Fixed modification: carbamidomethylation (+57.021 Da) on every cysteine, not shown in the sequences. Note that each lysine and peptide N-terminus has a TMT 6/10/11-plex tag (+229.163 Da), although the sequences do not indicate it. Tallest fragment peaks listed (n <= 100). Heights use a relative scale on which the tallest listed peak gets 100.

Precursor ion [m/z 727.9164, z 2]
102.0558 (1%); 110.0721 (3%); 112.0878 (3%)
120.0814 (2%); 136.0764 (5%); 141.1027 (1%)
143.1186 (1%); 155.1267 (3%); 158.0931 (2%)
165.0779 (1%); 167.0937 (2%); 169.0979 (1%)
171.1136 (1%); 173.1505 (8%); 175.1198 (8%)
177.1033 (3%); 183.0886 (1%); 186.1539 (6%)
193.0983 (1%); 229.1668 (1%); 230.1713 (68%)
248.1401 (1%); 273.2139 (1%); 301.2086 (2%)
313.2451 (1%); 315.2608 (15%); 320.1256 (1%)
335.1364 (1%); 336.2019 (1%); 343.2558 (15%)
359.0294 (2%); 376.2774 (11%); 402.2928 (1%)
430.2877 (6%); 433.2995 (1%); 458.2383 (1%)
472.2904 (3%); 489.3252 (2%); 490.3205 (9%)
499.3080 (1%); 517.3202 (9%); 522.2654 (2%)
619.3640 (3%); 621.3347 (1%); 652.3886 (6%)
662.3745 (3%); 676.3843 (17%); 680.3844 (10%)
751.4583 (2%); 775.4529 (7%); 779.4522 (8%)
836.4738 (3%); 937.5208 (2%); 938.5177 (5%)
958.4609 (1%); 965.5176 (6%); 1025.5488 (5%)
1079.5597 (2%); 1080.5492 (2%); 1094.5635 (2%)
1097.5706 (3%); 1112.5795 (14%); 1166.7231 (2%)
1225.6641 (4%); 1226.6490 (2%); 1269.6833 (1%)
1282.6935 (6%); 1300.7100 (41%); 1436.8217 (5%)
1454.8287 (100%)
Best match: ISSYVGENK
Certainty: 99%
Other possibilities: n/a
Modified residues: only the fixed ones
Molecular formula: C59[13C]8H109N13[15N]2O20
Calculated mass: 1453.8182 Da
From protein: CoA transferase subunit A (H16_A1331, Q0KC00)
Peak identities: imm(E) at 102.0558; imm(Y) at 136.0764; whole tag at 230.1713; a1 at 315.2608; b1 at 343.2558; y1 at 376.2774; a2 at 402.2928; b2 at 430.2877; a3 at 489.3252; y2 at 490.3205; b3-18 at 499.3080; b3 at 517.3202; y3 at 619.3640; a4 at 652.3886; b4-18 at 662.3745; y4 at 676.3843; b4 at 680.3844; a5 at 751.4583; y5 at 775.4529; b5 at 779.4522; b6 at 836.4738; a7 at 937.5208; y6 at 938.5177; b7 at 965.5176; y7 at 1025.5488; b8 at 1079.5597; y8-18 at 1094.5635; y8 at 1112.5795; precursor at 1454.8287

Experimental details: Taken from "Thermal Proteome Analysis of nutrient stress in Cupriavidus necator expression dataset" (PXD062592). The sample is from Cupriavidus necator H16. The sample: strain: H16; material: cells. Digestion protease: trypsin. Mass spectrometer used: Q Exactive. Fragment peaks have been charge-reduced to 1+ wherever their charge could be determined.